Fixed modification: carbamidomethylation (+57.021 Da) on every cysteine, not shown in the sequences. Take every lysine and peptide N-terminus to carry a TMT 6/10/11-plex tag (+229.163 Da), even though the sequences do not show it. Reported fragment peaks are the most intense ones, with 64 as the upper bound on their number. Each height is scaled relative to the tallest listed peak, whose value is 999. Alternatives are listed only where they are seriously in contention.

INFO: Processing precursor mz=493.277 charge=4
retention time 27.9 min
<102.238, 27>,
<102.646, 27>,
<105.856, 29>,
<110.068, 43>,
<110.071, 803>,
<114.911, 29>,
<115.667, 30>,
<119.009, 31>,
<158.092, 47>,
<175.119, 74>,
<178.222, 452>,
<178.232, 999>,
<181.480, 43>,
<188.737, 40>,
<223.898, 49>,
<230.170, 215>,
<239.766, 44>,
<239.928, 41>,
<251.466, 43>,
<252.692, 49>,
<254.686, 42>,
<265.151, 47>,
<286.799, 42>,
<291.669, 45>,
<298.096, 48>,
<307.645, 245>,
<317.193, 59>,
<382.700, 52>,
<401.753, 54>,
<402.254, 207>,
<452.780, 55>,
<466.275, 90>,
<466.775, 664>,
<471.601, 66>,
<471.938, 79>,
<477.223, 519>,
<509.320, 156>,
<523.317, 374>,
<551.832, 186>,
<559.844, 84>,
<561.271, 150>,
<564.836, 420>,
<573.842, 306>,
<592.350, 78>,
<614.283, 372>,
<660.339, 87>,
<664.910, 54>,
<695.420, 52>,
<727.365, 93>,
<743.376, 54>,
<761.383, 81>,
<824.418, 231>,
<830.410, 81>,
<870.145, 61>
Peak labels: y_1+ 175.12 | y_3+ 317.19 | y_4+ 477.22 | y_5+ 614.28 | y_5++ 307.65 | y_6+ 727.37 | y_7+ 824.42 | b_3++ 402.25 | b_4++ 466.78 | b_5++ 523.32 | b_6++ 573.84 | y_1-NH3+ 158.09 | b_6-H2O++ 564.84 | int HC 298.10 | H immonium 110.07 | tag ion 230.17
Best candidate: TKDELTPLHCAAR
Probability correct: 99%
Not ruled out: none
Mods: only the fixed ones
Molecular formula: C79[13C]8H146N22[15N]2O25S
Theoretical neutral mass: 1969.0821 Da
Backbone bonds with an ion: 9 of 12
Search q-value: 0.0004
From protein: Ankyrin 1 (Ank1, A0A8I5ZJ94)
Protein positions: 302-314
Taxon: Rattus norvegicus

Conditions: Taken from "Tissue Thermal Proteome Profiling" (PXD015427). The biological source of the sample is Rattus norvegicus. Digestion protease: trypsin. Peptides were fragmented with HCD and the spectra were recorded on Q Exactive.